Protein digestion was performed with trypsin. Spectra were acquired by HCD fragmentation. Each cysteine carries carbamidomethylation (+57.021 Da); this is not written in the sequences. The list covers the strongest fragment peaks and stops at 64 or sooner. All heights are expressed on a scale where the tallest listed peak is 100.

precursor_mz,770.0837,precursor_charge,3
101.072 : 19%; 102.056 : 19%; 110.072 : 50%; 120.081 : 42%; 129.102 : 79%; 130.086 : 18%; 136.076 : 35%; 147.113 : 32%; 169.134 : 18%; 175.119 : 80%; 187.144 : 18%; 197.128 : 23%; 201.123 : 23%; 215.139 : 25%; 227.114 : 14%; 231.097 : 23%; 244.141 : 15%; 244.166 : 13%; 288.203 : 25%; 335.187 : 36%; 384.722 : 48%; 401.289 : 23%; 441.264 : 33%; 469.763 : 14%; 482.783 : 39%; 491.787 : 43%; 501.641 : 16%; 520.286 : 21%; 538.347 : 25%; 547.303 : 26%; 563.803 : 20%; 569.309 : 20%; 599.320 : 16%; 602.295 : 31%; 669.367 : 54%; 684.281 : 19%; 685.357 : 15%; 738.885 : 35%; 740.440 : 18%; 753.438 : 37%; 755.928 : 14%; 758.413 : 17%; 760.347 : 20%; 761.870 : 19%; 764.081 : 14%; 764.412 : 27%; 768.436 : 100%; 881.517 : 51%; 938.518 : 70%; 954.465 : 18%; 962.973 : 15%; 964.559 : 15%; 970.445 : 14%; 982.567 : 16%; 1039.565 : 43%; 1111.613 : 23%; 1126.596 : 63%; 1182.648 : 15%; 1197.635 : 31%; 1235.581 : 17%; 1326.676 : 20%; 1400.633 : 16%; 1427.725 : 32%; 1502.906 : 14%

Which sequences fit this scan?
SRPSLQVITEASTGQSQHLIR
Probability correct: 99%

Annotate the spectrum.
175.12 (y1 +R); 288.20 (y2 +I); 401.29 (y3 +L); 538.35 (y4 +H); 753.44 (y6 +SQ); 938.52 (y8 +GQ); 469.76 (y8++); 1039.57 (y9 +T); 520.29 (y9++); 1126.60 (y10 +S); 563.80 (y10++); 1197.64 (y11 +A); 599.32 (y11++); 1326.68 (y12 +E); 244.14 (b2 +SR); 669.37 (b6); 335.19 (b6++); 768.44 (b7 +V); 384.72 (b7++); 881.52 (b8 +I); 441.26 (b8++); 982.57 (b9 +T); 491.79 (b9++); 1111.61 (b10 +E); 1182.65 (b11 +A); 227.11 (b2-NH3); 964.56 (b9-H2O); 482.78 (b9-H2O++); 547.30 (b10-H2O++); 740.44 (a7); 764.08 (p-H2O+++); 764.41 (p-NH3+++); 187.14 (int(IT-CO)); 197.13 (int(IT-H2O)); 201.12 (int(SL)); 215.14 (int(IT)); 231.10 (int(TE)); 101.07 (Q immonium); 102.06 (E immonium); 110.07 (H immonium)

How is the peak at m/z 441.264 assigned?
The ion b8++ gives the peak at m/z 441.264; it corresponds to the first 8 residues (SRPSLQVI), charge 2+.

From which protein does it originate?
Follistatin-related protein 4 (FSTL4, Q6MZW2), residues 567 to 587.